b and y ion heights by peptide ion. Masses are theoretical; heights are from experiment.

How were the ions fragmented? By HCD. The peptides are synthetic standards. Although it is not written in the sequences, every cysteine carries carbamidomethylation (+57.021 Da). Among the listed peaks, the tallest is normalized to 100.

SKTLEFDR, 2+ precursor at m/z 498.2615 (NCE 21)
216.13 86 b2
566.26 14 y4
679.34 29 y5
780.39 100 y6

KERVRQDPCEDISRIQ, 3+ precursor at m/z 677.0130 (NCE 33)
147.08 4 y1
335.21 1 b5²⁺
399.24 2 b6²⁺
456.75 100 b7²⁺
503.29 2 y4
559.27 2 y9²⁺
616.38 4 y5
707.33 5 b11²⁺
731.40 2 y6
860.45 1 y7
1117.53 17 y9

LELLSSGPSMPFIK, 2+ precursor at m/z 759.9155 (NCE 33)
147.11 11 y1
243.13 100 b2
260.20 15 y2
356.22 56 b3
407.27 4 y3
410.23 4 y7²⁺
469.30 4 b4
482.25 1 y9²⁺
504.32 74 y4
556.33 2 b5
635.36 7 y5
722.39 2 y6
819.44 19 y7
876.46 22 y8
963.50 22 y9
1015.51 2 b10
1050.53 48 y10
1163.61 15 y11
1276.70 8 y12

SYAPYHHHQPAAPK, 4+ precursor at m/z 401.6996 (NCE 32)
147.11 18 y1
242.15 11 y5²⁺
244.17 100 y2
251.10 22 b2
315.20 21 y3
322.14 3 b3
374.71 10 y7²⁺
386.24 10 y4
428.22 22 y11³⁺
443.24 14 y8²⁺
451.90 3 y12³⁺
483.29 55 y5
506.25 9 y13³⁺
511.77 17 y9²⁺
561.25 3 b9²⁺
593.30 13 y10²⁺
611.35 5 y6
641.83 15 y11²⁺
645.29 2 b11²⁺
677.34 1 y12²⁺
748.41 10 y7
856.37 2 b7
885.47 10 y8

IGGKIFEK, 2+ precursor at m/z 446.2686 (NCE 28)
147.11 17 y1
171.11 8 b2
228.13 1 b3
276.16 4 y2
356.23 6 b4
361.22 10 y6²⁺
389.73 52 y7²⁺
423.22 9 y3
469.31 4 b5
536.31 10 y4
616.38 4 b6
664.40 2 y5
721.42 20 y6
745.42 11 b7
778.45 100 y7